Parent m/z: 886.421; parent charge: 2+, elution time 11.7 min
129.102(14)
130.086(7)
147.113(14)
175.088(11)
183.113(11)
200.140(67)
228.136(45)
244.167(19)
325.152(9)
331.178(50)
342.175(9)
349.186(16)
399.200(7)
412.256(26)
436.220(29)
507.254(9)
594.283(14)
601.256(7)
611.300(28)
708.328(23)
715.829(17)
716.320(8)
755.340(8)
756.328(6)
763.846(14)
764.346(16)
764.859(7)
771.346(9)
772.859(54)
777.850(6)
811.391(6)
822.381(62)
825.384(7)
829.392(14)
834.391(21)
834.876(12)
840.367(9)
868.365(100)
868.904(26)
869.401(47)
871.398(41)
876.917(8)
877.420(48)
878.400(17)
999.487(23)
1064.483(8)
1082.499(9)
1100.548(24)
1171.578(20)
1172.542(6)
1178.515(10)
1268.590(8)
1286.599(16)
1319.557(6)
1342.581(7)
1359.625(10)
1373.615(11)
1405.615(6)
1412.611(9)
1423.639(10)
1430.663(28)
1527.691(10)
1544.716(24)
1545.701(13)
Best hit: NLNGSDATKYNSASW[Oxidation]K
P(correct): 90%
Next best: none close
PTMs: oxidation on W15
Elemental formula: C75H114N22O28
Calculated mass: 1770.8173 Da
Backbone bonds with an ion: 15 of 15
Species: Nitratidesulfovibrio vulgaris
Precursor neutral mass: 1770.827 Da
Residues whose order the peaks leave open: none
Fragment ions: 147.113 -> y1+, 349.186 -> y2+, 436.220 -> y3+, 507.254 -> y4+, 594.283 -> y5+, 708.328 -> y6+, 871.398 -> y7+, 999.487 -> y8+, 1100.548 -> y9+, 1171.578 -> y10+, 1286.599 -> y11+, 1373.615 -> y12+, 1430.663 -> y13+, 715.829 -> y13++, 1544.716 -> y14+, 772.859 -> y14++, 829.392 -> y15++, 228.136 -> b2+, 342.175 -> b3+, 399.200 -> b4+, 601.256 -> b6+, 1064.483 -> b10+, 1423.639 -> b14+, 129.102 -> y1-H2O+, 130.086 -> y1-NH3+, 331.178 -> y2-H2O+, 1268.590 -> y11-H2O+, 1527.691 -> y14-NH3+, 763.846 -> y14-H2O++, 764.346 -> y14-NH3++, 325.152 -> b3-NH3+, 755.340 -> b8-H2O+, 756.328 -> b8-NH3+, 1405.615 -> b14-H2O+, 200.140 -> a2+, 877.420 -> precursor-H2O++

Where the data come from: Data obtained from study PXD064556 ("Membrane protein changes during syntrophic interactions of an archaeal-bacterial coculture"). Species in the dataset: Nitratidesulfovibrio vulgaris str. Hildenborough and Methanococcus maripaludis S2. Sample details: material: whole cells; medium: CCMA medium, anaerobic, 37 °C; time: stationary phase. Protein digestion was performed with trypsin. Acquired on Orbitrap Exploris 480 with HCD.